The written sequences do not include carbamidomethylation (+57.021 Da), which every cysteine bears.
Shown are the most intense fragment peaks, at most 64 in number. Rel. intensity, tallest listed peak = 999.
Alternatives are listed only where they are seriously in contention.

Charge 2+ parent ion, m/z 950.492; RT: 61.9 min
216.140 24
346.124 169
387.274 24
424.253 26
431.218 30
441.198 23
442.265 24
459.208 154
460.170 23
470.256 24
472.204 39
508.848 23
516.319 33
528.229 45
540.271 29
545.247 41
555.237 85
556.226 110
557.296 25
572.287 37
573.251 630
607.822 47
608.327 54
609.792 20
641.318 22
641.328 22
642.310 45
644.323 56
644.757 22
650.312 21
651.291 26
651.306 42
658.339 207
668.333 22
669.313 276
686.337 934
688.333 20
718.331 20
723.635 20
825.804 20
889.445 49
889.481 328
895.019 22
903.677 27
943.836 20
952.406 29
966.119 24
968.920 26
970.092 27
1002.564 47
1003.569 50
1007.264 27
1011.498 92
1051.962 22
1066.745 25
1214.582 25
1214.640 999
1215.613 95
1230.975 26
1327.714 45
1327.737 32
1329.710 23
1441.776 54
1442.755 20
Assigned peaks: b3 346.124, y3 387.274, a4 431.218, b4-H2O 441.198, b4 459.208, int. DEIN 472.204, y4 516.319, b5-H2O 555.237, b5-NH3 556.226, b5 573.251, y10 2+ 607.822, y10 2+ iso1 608.327, a6 658.339, b6-H2O 668.333, b6-NH3 669.313, b6 686.337, y7 889.481, y8 1002.564, y8 iso1 1003.569, b9 1011.498, y10 1214.640, y11 1327.737, y12 1441.776
Shortlist:
1. TDEINIPDIPEFEIVR [very strong]
Modifications: none; Matched intensity: 79%; Bonds covered: 8 of 15; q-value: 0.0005; Protein match: glycine dehydrogenase (aminomethyl-transferring) (NEF87_002433, A0ABY6HRK8); Protein positions: 41-56

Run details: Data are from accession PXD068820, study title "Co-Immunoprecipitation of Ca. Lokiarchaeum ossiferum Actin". The material is from Candidatus Lokiarchaeum ossiferum. Enzyme: trypsin. Acquisition was done on timsTOF HT.